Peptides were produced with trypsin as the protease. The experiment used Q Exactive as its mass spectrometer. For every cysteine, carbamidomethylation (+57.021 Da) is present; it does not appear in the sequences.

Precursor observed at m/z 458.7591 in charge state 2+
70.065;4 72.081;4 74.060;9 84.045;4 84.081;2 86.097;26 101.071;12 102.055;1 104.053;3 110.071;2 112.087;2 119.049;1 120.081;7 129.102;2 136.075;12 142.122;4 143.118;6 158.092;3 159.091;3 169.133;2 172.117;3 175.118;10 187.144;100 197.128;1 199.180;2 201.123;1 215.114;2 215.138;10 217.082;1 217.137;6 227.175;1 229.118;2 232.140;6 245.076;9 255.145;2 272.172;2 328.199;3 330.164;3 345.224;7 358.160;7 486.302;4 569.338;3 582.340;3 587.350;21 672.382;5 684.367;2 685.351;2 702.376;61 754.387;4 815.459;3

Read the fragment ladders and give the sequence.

Charge 2+ and m/z 458.7591 put the neutral mass of the precursor at 915.504 Da.

Reading the y ions from the C-terminus, with water plus a proton (19.018) as the start:
y1 175.118: +156.100 = R
y2 232.140: +57.022 = G
y3 345.224: +113.084 = L/I
y5 587.350: +242.126 = maybe E + L/I, or K + N; order not shown
y6 702.376: +115.026 = D
y7 815.459: +113.083 = L/I
Last y ion to MH+: 101.05 = T

Stepping through the b ions from the N-terminus, beginning from a proton (1.007):
b2 215.138: +214.131 = maybe L/I + T; order not shown
b3 330.164: +115.026 = D

From these steps alone: TLD[242.126]LGR. L is written for L/I.

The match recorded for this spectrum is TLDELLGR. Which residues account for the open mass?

242.126: EL, 242.127 by calculation
Whole peptide: calculated 915.503 Da, measured 915.504.

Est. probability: 99%
Peak labels: 74.060 is a_1, 84.045 is imm(E-H2O), 86.097 is imm(L/I), 102.055 is imm(E), 112.087 is imm(R-NH3), 158.092 is y_1-NH3, 175.118 is y_1, 187.144 is a_2, 197.128 is b_2-H2O, 199.180 is internal LL-CO, 201.123 is internal LD-CO, 215.114 is y_2-NH3, 215.138 is b_2, 217.082 is internal DE-CO, 227.175 is internal LL, 229.118 is internal LD, 232.140 is y_2, 245.076 is internal DE, 328.199 is y_3-NH3, 330.164 is b_3, 345.224 is y_3, 358.160 is internal LDE, 569.338 is y_5-H2O, 587.350 is y_5, 684.367 is y_6-H2O, 685.351 is y_6-NH3, 702.376 is y_6, 815.459 is y_7